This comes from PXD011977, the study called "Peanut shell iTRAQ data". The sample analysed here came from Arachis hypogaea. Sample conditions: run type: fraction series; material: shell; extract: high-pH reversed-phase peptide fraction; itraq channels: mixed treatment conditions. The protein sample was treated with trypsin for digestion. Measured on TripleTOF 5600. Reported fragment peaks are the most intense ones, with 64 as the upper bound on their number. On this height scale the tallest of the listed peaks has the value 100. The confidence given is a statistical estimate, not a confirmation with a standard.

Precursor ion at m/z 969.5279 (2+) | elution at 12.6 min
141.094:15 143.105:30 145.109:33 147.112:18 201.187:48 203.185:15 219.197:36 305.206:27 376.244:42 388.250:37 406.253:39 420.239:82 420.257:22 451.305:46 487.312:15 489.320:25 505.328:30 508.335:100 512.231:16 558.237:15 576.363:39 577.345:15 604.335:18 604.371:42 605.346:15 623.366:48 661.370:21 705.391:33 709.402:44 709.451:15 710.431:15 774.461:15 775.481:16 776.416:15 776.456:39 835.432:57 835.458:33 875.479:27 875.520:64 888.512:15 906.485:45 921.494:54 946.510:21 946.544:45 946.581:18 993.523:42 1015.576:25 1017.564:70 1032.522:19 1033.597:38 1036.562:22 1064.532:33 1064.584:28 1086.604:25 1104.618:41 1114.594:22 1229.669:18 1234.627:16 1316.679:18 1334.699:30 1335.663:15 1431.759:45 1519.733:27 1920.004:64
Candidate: (itraq8)-TVAEAVASAPDNGK(itraq8)
Confidence: near certain
Also possible: nothing close
Mods: an iTRAQ 8-plex tag on the N-terminus and an iTRAQ 8-plex tag on K14; Error: -13.8 ppm; Share of listed intensity explained: 28%; Species: Arachis hypogaea; Neutral mass: 1937.041 Da; Stretches of unproven order: E4-A5, P10-D11, G13-K14
Ions assigned:
141.094 15 ?
143.105 30 ?
145.109 33 ?
147.112 18 ?
201.187 48 ?
203.185 15 ?
219.197 36 ?
305.206 27 ?
376.244 42 ?
388.250 37 ?
406.253 39 b1
420.239 82 ?
420.257 22 ?
451.305 46 ?
487.312 15 b2-H2O
489.320 25 ?
505.328 30 b2
508.335 100 y2
512.231 16 ?
558.237 15 ?
576.363 39 b3
577.345 15 ?
604.335 18 ?
604.371 42 y3-H2O
605.346 15 y3-NH3
623.366 48 ?
661.370 21 ?
705.391 33 ?
709.402 44 ?
709.451 15 ?
710.431 15 ?
774.461 15 ?
775.481 16 ?
776.416 15 ?
776.456 39 b5
835.432 57 ?
835.458 33 ?
875.479 27 ?
875.520 64 b6
888.512 15 ?
906.485 45 ?
921.494 54 ?
946.510 21 ?
946.544 45 b7
946.581 18 ?
993.523 42 ?
1015.576 25 b8-H2O
1017.564 70 ?
1032.522 19 ?
1033.597 38 b8
1036.562 22 ?
1064.532 33 ?
1064.584 28 ?
1086.604 25 b9-H2O
1104.618 41 b9
1114.594 22 ?
1229.669 18 ?
1234.627 16 ?
1316.679 18 b11
1334.699 30 ?
1335.663 15 ?
1431.759 45 ?
1519.733 27 ?
1920.004 64 ?